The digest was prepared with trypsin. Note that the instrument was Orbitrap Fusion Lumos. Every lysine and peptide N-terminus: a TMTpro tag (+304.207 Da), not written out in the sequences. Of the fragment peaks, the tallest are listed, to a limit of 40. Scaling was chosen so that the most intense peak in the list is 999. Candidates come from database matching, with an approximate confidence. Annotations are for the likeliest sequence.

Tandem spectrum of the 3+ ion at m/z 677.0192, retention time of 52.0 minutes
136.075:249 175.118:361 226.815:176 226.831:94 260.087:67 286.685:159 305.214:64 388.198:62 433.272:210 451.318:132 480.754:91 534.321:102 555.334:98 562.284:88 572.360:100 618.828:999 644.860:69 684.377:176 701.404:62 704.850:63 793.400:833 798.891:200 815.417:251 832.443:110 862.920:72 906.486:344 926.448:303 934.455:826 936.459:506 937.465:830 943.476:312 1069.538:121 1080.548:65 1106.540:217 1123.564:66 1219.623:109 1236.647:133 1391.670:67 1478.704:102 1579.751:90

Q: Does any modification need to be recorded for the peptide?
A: No, none.

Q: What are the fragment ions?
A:
* 136.075 = Y immonium
* 175.118 = y1
* 260.087 = int(SGD)
* 286.685 = y4 2+
* 305.214 = whole tag
* 433.272 = b1
* 480.754 = y7 2+
* 534.321 = b2
* 555.334 = y4-NH3
* 562.284 = y8 2+
* 572.360 = y4
* 618.828 = y9 2+
* 684.377 = y5-NH3
* 701.404 = y5
* 704.850 = y11 2+
* 793.400 = b5
* 798.891 = y13 2+
* 815.417 = y6-NH3
* 832.443 = y6
* 906.486 = b6
* 943.476 = y7-NH3
* 1069.538 = b7
* 1106.540 = y8-NH3
* 1123.564 = y8
* 1219.623 = y9-NH3
* 1236.647 = y9
* 1391.670 = y11-NH3
* 1478.704 = y12-NH3
* 1579.751 = y13-NH3

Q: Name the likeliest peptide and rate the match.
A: QTSGDLYQMEQIRR, high, 99%

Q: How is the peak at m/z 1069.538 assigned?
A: m/z 1069.538 is identified as b7, representing the first 7 residues (QTSGDLY), charge 1+.

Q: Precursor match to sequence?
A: Error -1.3 ppm vs. calculated m/z 677.0200.

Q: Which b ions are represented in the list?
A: b1, b2, b5, b6 and b7.

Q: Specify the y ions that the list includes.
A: y1, y4, y5, y6, y7, y8, y9, y11 and y13.